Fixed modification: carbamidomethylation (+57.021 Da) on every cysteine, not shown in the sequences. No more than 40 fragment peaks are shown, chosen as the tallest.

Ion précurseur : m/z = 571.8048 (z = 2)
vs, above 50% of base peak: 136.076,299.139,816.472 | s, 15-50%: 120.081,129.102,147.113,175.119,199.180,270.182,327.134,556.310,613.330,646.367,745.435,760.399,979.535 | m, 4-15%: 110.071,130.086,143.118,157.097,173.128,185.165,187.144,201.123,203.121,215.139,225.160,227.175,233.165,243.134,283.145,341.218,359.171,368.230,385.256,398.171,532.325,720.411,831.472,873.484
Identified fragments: {"imm(Y)": 136.076, "y7": 816.472, "a2": 299.139, "imm(F)": 120.081, "y5": 646.367, "y6": 745.435, "b2": 327.134, "y1": 175.119, "y8": 979.535, "b3": 398.171, "y4": 532.325, "y3": 385.256, "y3-NH3": 368.230, "NFP internal": 359.171}
Shortlist:
1. YYAVNFPLR: 99%
PTMs: none | Calculated monoisotopic mass: 1141.5920 Da | Error: +2.6 ppm | Backbone bonds with an ion: 7 of 8 | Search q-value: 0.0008 | Measured neutral mass: 1141.595 Da | Order not shown by the fragments: P7-L8

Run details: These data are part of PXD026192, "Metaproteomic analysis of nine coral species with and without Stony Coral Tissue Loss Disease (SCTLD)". Recorded for this sample: organism: Meandrina meandrites; material: coral nubbin (tissue with skeleton). The proteins were cleaved with trypsin. The experiment used Orbitrap Fusion Lumos as its mass spectrometer.